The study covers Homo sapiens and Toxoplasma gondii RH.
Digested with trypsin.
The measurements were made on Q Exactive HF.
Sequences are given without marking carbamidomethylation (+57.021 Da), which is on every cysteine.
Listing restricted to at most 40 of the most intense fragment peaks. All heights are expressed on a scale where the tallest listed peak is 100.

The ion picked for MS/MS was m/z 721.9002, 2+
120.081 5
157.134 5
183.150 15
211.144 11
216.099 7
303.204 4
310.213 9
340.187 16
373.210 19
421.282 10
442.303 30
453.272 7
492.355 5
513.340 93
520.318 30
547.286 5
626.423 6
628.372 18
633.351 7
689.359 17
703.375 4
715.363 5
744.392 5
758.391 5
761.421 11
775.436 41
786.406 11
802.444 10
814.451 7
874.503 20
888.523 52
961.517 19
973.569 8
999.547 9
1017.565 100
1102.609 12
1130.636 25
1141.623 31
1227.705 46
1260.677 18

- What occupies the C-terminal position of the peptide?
  Lysine, i.e. K.

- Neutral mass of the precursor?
  1441.786 Da, from (m/z − 1.00728) × 2.

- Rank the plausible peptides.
  TNPIELFDAPVVK [high, 99%]

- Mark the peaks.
  immonium F (120.08), int PI-CO (183.15), int PI (211.14), b2 (216.10), int PIE (340.19), y4 (442.30), int PIEL (453.27), y5 (513.34), y6 (628.37), int PIELFD (715.36), y7 (775.44), y8 (888.52), y9-H2O (999.55), y9 (1017.57), y10 (1130.64), y11 (1227.71)

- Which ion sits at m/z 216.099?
  The peak at m/z 216.099 belongs to b2, i.e. the first 2 residues (TN), charge 1+.

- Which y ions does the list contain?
  y4, y5, y6, y7, y8, y9, y10 and y11.